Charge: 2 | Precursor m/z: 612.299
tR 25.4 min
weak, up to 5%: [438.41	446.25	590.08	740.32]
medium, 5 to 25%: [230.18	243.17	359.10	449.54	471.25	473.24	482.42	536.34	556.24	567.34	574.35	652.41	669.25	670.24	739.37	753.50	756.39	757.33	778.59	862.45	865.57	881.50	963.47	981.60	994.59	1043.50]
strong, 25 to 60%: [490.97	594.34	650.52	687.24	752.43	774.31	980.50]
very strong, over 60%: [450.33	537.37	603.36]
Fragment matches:
ion	m/z
y4+	450.33
y5+	537.37
y6+	650.52
y7+	778.59
y8+	865.57
y9+	994.59
b2+	230.18
b3+	359.10
b4+	446.25
b5+	574.35
b6+	687.24
b7+	774.31
b10+	1043.50
b5-H2O+	556.24
b6-H2O+	669.25
b6-NH3+	670.24
b7-H2O+	756.39
prec-H2O++	603.36
Best hit: NDESQLSPATR[Label:13C(6)], 0.99
PTMs: a heavy SILAC label on R11
Intensity explained: 64%
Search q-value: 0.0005
Protein match: Plectin (Plec, Q9QXS1)
Protein positions: 722-732
Order not fixed by the main ion series: N1-D2, P8-T10

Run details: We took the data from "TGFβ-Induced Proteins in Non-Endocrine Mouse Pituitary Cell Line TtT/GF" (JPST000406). The origin of the sample is Mus musculus. For digestion, trypsin was used. Recorded on LTQ Orbitrap. Fragment tolerance: 0.5 m/z.